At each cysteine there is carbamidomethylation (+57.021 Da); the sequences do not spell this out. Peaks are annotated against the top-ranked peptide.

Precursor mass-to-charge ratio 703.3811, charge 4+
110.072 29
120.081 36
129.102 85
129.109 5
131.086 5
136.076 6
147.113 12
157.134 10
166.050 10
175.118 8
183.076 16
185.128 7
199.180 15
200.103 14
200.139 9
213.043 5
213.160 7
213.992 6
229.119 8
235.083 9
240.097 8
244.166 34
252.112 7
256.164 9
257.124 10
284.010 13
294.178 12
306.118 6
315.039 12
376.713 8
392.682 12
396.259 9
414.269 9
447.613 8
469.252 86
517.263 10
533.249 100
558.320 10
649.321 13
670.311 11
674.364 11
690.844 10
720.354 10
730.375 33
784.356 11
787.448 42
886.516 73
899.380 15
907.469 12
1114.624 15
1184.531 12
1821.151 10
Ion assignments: y1 at 175.118; y4 at 533.249; y5 at 670.311; y6 at 784.356; y6++ at 392.682; y7 at 899.380; y10 at 1184.531; y11++ at 649.321; b2 at 200.103; b3 at 257.124; b7 at 674.364; b8 at 787.448; b9 at 886.516; b11 at 1114.624; y4-CH4SO at 469.252; y6-CH4SO at 720.354; b2-NH3 at 183.076; b3-NH3 at 240.097; int AL-CO at 157.134; int AL at 185.128; int KA at 200.139; int LV at 213.160; int ID at 229.119; int NH at 252.112; int AAL at 256.164; int TAKL at 414.269; immonium H at 110.072; immonium F at 120.081
Shortlist:
  AQGFKAALVIDVTAKLTAIDNHPM[+15.9949]NR	very strong
Mods: oxidation on M24 | Elemental formula: C123H204N36O37S | Monoisotopic mass: 2809.4909 Da | Precursor error: +1.6 ppm | Share of listed intensity explained: 64% | Cleavages seen: 13 of 25 | Order not shown by the fragments: A1-Q2, F4-A7, I10-D11, V12-K15, T17-I19, P23-N25

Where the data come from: The sample was obtained from Homo sapiens. Proteins were digested with trypsin. These are HCD spectra.